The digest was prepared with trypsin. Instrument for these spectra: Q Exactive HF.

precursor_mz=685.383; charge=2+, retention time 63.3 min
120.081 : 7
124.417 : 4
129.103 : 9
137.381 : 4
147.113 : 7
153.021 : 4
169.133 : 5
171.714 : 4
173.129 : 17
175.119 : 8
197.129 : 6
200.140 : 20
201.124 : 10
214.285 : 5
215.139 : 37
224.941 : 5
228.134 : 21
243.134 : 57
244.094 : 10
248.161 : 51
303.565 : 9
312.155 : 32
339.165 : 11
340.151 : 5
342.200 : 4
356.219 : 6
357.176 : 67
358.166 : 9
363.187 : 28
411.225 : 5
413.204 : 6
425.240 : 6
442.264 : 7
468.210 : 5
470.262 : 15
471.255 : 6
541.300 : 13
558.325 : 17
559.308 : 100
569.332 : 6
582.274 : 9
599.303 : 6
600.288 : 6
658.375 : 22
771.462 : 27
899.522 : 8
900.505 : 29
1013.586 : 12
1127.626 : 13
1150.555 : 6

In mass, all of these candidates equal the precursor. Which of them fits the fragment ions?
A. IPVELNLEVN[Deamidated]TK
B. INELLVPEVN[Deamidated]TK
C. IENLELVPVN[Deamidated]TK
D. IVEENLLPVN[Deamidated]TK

C, that is, IENLELVPVN[Deamidated]TK.

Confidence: 99%
Assignments:
129.103 → y1-H2O
147.113 → y1
169.133 → internal-VP-CO
197.129 → internal-VP
200.140 → internal-NL-CO
215.139 → a2
228.134 → internal-NL
243.134 → b2
244.094 → internal-EN
248.161 → y2
312.155 → internal-PVN[Deamidated]
339.165 → b3-H2O
340.151 → b3-NH3
342.200 → internal-ELV
356.219 → internal-LEL
357.176 → b3
363.187 → y3
411.225 → internal-VPVN[Deamidated]
413.204 → internal-PVN[Deamidated]T
442.264 → a4
470.262 → b4
541.300 → y5-H2O
559.308 → y5
582.274 → b5-NH3
599.303 → b5
658.375 → y6
771.462 → y7
900.505 → y8
1013.586 → y9
1127.626 → y10